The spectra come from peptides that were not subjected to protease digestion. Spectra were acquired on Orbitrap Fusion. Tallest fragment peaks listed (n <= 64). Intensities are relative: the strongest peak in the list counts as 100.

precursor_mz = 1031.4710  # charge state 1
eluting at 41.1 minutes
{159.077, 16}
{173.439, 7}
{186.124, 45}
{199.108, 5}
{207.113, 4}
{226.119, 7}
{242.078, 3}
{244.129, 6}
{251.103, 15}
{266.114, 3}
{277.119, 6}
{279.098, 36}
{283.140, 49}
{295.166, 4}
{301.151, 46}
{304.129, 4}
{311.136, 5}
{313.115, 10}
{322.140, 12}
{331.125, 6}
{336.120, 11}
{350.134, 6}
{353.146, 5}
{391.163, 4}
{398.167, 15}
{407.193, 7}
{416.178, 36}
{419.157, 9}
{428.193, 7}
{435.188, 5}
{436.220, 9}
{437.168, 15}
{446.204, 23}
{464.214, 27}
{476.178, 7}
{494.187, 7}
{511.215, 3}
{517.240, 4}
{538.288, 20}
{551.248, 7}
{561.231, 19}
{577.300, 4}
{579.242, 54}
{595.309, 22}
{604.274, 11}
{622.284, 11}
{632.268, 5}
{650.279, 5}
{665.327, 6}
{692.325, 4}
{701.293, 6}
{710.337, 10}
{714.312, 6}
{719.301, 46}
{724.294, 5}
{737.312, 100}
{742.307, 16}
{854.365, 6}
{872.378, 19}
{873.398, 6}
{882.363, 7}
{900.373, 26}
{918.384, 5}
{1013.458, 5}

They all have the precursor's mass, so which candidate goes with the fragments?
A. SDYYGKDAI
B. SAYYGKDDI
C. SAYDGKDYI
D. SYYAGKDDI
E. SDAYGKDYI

C fits best. The counts of b and y ions that match are 2 for A, 5 for B, 12 for C, 2 for D and 8 for E.

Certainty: 0.99
Assigned peaks: 295.166 [y2], 538.288 [y4], 595.309 [y5], 710.337 [y6], 873.398 [y7], 159.077 [b2], 322.140 [b3], 437.168 [b4], 494.187 [b5], 622.284 [b6], 737.312 [b7], 900.373 [b8], 577.300 [y5-H2O], 692.325 [y6-H2O], 419.157 [b4-H2O], 476.178 [b5-H2O], 604.274 [b6-H2O], 719.301 [b7-H2O], 882.363 [b8-H2O], 872.378 [a8], 1013.458 [p-H2O], 301.151 [internal DGK], 336.120 [internal YDG], 350.134 [internal AYD], 407.193 [internal KDY], 416.178 [internal DGKD], 464.214 [internal YDGK]